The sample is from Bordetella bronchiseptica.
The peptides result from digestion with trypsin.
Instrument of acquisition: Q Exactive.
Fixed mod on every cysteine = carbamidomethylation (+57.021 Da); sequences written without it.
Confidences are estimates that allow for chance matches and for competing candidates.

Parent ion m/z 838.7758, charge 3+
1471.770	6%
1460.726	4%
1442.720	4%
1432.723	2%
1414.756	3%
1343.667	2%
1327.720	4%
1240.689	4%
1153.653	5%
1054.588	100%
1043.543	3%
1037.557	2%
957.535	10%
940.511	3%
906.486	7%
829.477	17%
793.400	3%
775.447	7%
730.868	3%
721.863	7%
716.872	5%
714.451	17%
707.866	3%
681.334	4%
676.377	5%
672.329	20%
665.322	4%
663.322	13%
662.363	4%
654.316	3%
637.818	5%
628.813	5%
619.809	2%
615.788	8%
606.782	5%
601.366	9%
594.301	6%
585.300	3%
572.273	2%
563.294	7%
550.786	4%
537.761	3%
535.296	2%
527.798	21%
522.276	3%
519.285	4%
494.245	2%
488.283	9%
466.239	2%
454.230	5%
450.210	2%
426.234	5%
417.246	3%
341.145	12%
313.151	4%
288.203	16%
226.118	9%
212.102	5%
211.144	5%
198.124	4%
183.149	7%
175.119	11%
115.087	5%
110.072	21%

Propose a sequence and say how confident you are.
LPNTHLVMHGSSSVPQDLLAEIR
Est. probability: 0.99

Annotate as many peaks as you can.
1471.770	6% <y14+>
1460.726	4% <b14+>
1442.720	4% <b14-H2O+>
1432.723	2% <none>
1414.756	3% <y13+>
1343.667	2% <none>
1327.720	4% <y12+>
1240.689	4% <y11+>
1153.653	5% <y10+>
1054.588	100% <y9+>
1043.543	3% <b9+>
1037.557	2% <y9-NH3+>
957.535	10% <y8+>
940.511	3% <y8-NH3+>
906.486	7% <b8+>
829.477	17% <y7+>
793.400	3% <none>
775.447	7% <b7+>
730.868	3% <b14++>
721.863	7% <b14-H2O++>
716.872	5% <none>
714.451	17% <y6+>
707.866	3% <none>
681.334	4% <b13++>
676.377	5% <b6+>
672.329	20% <b13-H2O++>
665.322	4% <none>
663.322	13% <none>
662.363	4% <int(PNTHLV)>
654.316	3% <none>
637.818	5% <b12++>
628.813	5% <b12-H2O++>
619.809	2% <none>
615.788	8% <none>
606.782	5% <none>
601.366	9% <y5+>
594.301	6% <b11++>
585.300	3% <b11-H2O++>
572.273	2% <none>
563.294	7% <b5+>
550.786	4% <b10++>
537.761	3% <none>
535.296	2% <a5+>
527.798	21% <y9++>
522.276	3% <b9++>
519.285	4% <y9-NH3++>
494.245	2% <none>
488.283	9% <y4+>
466.239	2% <int(NTHL)>
454.230	5% <int(PQDL)>
450.210	2% <int(PNTH)>
426.234	5% <b4+>
417.246	3% <y3+>
341.145	12% <int(PQD)>
313.151	4% <int(PNT)>
288.203	16% <y2+>
226.118	9% <int(PQ)>
212.102	5% <int(PN)>
211.144	5% <b2+>
198.124	4% <int(PQ-CO)>
183.149	7% <a2+>
175.119	11% <y1+>
115.087	5% <none>
110.072	21% <immonium H>

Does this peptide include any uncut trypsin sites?
The peptide contains none.

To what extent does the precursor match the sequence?
The error is -0.2 ppm, given a calculated m/z of 838.7760.

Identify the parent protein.
Fructose-1,6-bisphosphate aldolase (fba, A0ABR4R8W4), residues 224 to 246.

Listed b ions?
b2, b4, b5, b6, b7, b8, b9, b10, b11, b12, b13 and b14.